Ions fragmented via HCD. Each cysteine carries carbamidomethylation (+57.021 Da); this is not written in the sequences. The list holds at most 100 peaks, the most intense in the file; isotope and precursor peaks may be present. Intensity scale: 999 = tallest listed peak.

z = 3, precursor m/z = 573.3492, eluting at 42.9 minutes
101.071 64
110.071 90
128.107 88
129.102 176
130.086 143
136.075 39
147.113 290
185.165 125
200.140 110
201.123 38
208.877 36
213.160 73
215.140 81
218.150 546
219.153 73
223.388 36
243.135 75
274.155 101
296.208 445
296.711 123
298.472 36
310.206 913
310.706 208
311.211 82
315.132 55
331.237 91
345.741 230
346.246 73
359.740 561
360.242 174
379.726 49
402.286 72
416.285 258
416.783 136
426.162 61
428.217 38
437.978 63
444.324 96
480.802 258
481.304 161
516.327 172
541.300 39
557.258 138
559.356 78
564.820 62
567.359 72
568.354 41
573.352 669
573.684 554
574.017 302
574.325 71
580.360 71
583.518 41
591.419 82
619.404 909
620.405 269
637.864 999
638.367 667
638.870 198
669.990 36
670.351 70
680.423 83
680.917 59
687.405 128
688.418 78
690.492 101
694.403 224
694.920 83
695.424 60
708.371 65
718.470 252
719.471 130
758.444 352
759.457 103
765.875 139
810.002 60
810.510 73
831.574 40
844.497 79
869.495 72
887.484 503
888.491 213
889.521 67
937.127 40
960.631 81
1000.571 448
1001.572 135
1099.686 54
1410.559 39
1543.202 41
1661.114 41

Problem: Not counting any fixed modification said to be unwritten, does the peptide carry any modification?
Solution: Negative.

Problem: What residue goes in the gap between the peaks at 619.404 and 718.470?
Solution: gap=99.066; residue=valine (V); residue mass=99.068

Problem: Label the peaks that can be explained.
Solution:
147.113  y1
218.150  y2
331.237  y3
444.324  y4
687.405  y6
758.444  y7
379.726  y7(2+)
887.484  y8
1000.571  y9
213.160  b2
619.404  b5
310.206  b5(2+)
718.470  b6
359.740  b6(2+)
416.285  b7(2+)
480.802  b8(2+)
516.327  b9(2+)
580.360  b10(2+)
637.864  b11(2+)
694.403  b12(2+)
129.102  y1-H2O
130.086  y1-NH3
200.140  y2-H2O
201.123  y2-NH3
185.165  a2
573.352  p(3+)
215.140  int(LE-CO)
243.135  int(LE)
315.132  int(AQD)
428.217  int(AQDL)
101.071  Q immonium
110.071  H immonium
219.153  y2+i
310.706  b5(2+)+i
311.211  b5(2+)+2i
360.242  b6(2+)+i
416.783  b7(2+)+i
481.304  b8(2+)+i
573.684  p(3+)+i
574.017  p(3+)+2i
620.405  b5+i
638.367  b11(2+)+i
638.870  b11(2+)+2i
719.471  b6+i
888.491  y8+i
1001.572  y9+i

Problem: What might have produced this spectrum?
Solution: {"VLRIHVLEAQDLIAK": "near certain"}

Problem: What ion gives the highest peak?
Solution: It is b11(2+) at m/z 637.864: the first 11 residues (VLRIHVLEAQD), charge 2+.

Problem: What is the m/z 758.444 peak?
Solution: m/z 758.444 corresponds to y7, i.e. the last 7 residues (AQDLIAK), charge 1+.

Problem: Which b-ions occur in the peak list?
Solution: b2, b5, b6, b7, b8, b9, b10, b11 and b12.

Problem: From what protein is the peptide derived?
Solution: Extended synaptotagmin-1 (ESYT1, Q9BSJ8), residues 648 to 662.